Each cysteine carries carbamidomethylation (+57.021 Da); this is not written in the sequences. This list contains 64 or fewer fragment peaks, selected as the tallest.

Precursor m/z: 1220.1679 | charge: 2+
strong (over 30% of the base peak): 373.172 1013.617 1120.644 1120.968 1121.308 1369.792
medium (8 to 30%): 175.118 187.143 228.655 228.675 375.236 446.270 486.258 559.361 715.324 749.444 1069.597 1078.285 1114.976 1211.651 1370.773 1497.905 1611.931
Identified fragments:
175.118: y1
375.236: y3
446.270: y4
559.361: y5
1013.617: y9
1369.792: y12
1497.905: y13
749.444: y13^2
1611.931: y14
1069.597: y19^2
373.172: b4
486.258: b5
715.324: b7
1211.651: p-NH3^2
Proposed peptide: TAEAINDLNKENLPLMIIASLR
Estimated probability: 0.99
Molecular formula: C106H183N29O34S
Calculated monoisotopic mass: 2438.3203 Da
Error: +0.4 ppm
Matched intensity: 52%
Cleavages seen: 12 of 21
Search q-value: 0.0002
Protein match: Acetyl-CoA carboxylase (pod-2, H2L0M0)
Position in protein: 1890-1911

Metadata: The material is from Caenorhabditis elegans. Conditions of this sample: material: whole animals, neuronal proteins labelled by TurboID; genotype: pkc-1(nj3) loss of function; pan-neuronal TurboID; time: young adult; extract: streptavidin-enriched proteins, total peptides. Protein cleavage by trypsin. MS instrument: Q Exactive HF | fragmentation: HCD.